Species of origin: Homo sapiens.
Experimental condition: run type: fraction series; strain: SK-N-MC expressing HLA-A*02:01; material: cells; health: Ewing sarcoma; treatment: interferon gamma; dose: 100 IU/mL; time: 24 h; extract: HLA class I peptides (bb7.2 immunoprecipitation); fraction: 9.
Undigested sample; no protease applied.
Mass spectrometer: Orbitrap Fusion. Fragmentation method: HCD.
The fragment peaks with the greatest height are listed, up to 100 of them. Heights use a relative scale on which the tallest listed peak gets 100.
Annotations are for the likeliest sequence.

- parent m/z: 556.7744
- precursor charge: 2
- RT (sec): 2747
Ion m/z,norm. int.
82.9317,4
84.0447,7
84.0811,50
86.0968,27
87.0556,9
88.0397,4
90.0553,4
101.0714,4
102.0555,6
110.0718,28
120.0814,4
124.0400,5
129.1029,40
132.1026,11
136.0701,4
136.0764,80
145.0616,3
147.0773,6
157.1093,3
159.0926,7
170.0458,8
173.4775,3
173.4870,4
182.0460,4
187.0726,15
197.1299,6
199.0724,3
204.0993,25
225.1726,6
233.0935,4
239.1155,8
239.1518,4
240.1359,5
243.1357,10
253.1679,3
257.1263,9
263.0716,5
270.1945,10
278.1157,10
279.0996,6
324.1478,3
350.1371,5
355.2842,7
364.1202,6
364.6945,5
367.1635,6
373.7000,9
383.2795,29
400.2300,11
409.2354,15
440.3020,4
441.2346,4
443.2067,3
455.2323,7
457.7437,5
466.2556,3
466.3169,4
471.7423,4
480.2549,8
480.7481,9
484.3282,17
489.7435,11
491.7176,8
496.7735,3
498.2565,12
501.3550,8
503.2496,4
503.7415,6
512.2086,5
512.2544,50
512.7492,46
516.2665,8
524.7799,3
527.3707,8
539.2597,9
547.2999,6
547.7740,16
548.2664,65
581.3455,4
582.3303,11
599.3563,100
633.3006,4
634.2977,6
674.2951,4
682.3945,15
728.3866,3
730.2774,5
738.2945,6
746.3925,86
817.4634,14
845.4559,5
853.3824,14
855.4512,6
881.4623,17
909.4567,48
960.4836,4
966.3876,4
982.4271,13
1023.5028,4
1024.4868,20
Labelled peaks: 90.0553 -> y1 +A; 204.0993 -> y2 +N; 367.1635 -> y3 +Y; 730.2774 -> y6 +TDM[Oxidation]; 270.1945 -> b2 +RL; 383.2795 -> b3 +L; 484.3282 -> b4 +T; 599.3563 -> b5 +D; 746.3925 -> b6 +M[Oxidation]; 373.7000 -> b6 2+; 909.4567 -> b7 +Y; 455.2323 -> b7 2+; 1023.5028 -> b8 +N; 512.2544 -> b8 2+; 187.0726 -> y2-NH3; 350.1371 -> y3-NH3; 253.1679 -> b2-NH3; 466.3169 -> b4-H2O; 581.3455 -> b5-H2O; 582.3303 -> b5-NH3; 682.3945 -> b6-CH4SO; 728.3866 -> b6-H2O; 364.6945 -> b6-H2O 2+; 845.4559 -> b7-CH4SO; 503.2496 -> b8-H2O 2+; 503.7415 -> b8-NH3 2+; 355.2842 -> a3; 881.4623 -> a7; 524.7799 -> p-CH4SO 2+; 547.7740 -> p-H2O 2+; 548.2664 -> p-NH3 2+; 263.0716 -> int DM[Oxidation]; 278.1157 -> int YN; 364.1202 -> int TDM[Oxidation]; 86.0968 -> L/I immonium; 87.0556 -> N immonium; 88.0397 -> D immonium; 136.0764 -> Y immonium
Sequence: RLLTDM[Oxidation]YNA (0.99)
Modifications: oxidation on M6 | Calculated monoisotopic mass: 1111.5332 Da | Mass error: +0.9 ppm | Intensity explained: 57% | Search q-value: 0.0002 | Order not shown by the fragments: R1-L2